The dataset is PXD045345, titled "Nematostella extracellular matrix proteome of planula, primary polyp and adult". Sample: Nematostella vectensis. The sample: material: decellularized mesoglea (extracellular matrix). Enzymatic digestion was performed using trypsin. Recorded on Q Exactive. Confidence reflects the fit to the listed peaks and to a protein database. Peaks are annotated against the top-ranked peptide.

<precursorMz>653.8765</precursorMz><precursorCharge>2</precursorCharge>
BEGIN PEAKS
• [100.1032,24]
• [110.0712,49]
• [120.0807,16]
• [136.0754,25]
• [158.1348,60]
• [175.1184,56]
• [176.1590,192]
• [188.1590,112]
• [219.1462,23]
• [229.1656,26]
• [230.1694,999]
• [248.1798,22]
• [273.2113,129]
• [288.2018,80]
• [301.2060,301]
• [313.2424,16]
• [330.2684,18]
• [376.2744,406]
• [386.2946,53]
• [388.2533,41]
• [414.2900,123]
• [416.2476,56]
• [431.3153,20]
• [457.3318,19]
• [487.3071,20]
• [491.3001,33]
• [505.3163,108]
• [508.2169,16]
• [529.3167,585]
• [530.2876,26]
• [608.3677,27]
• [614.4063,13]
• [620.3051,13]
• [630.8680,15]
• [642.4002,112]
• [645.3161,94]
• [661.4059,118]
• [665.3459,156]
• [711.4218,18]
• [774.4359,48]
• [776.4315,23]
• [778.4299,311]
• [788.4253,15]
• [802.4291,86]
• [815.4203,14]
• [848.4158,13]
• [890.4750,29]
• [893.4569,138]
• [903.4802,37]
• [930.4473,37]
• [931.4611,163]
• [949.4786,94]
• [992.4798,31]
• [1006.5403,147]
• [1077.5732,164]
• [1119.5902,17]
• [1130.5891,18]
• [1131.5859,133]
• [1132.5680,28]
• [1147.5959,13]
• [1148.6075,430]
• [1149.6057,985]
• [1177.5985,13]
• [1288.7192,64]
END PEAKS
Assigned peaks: 376.2744 y1, 505.3163 y2, 665.3459 y3, 778.4299 y4, 893.4569 y5, 1006.5403 y6, 301.2060 b1, 414.2900 b2, 529.3167 b3, 642.4002 b4, 802.4291 b5, 487.3071 y2-18, 273.2113 a1, 386.2946 a2, 614.4063 a4, 774.4359 a5, 230.1694 intact tag
Sequences that fit:
- [TMT6plex]-ALDLC[Carbamidomethyl]EK[TMT6plex] (very strong)
PTMs: a TMT 6/10/11-plex tag on the N-terminus, carbamidomethylation on C5 and a TMT 6/10/11-plex tag on K7; Chemical formula: C51[13C]8H101N11[15N]2O17S; Mass error: +1.2 ppm; Matched intensity: 51%; Bond coverage: 6 of 6; Species: Nematostella vectensis; Observed mass: 1305.738 Da